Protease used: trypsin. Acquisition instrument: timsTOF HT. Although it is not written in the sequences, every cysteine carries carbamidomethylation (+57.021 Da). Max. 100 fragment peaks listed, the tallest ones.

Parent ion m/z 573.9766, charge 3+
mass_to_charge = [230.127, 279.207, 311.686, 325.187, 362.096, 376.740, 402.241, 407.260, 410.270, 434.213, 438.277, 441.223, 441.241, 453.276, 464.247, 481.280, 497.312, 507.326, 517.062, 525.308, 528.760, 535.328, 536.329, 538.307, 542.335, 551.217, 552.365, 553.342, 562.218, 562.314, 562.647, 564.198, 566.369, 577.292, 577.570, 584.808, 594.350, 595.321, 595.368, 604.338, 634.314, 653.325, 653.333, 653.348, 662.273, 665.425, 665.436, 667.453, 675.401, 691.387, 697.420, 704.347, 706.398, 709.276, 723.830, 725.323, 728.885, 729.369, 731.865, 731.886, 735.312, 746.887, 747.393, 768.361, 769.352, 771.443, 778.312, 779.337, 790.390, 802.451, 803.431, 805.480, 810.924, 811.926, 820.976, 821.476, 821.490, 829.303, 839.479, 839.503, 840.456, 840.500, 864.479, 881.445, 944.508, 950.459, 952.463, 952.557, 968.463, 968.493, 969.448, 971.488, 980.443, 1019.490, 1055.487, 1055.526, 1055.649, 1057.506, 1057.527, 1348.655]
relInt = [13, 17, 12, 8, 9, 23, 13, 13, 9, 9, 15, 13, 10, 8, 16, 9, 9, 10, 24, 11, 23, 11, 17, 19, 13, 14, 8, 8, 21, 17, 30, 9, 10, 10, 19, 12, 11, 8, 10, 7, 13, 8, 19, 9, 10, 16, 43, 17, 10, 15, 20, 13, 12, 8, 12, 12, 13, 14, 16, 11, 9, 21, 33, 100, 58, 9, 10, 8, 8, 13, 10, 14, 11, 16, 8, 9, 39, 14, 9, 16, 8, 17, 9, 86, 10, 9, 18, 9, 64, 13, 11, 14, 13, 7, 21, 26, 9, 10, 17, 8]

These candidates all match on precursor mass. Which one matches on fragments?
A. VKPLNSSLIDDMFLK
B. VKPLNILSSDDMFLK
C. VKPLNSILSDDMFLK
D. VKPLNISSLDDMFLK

D; VKPLNISSLDDMFLK. b and y ions with a match: 10 for A, 9 for B, 9 for C and 14 for D.

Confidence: 90%
What each peak is:
- 325.19: PLN internal
- 376.74: b7++
- 407.26: y3+
- 441.22: y7++
- 525.31: b10-H2O++
- 535.33: b5-NH3+
- 538.31: y4+
- 584.81: y10++
- 653.33: y5+
- 665.44: b6+
- 746.89: y13++
- 747.39: y13++ isotope
- 768.36: y6+
- 810.92: y14++
- 821.49: b8-H2O+
- 839.50: b8+
- 840.50: b8+ isotope
- 881.45: y7+
- 950.46: y8-H2O+
- 968.46: y8+
- 1055.53: y9+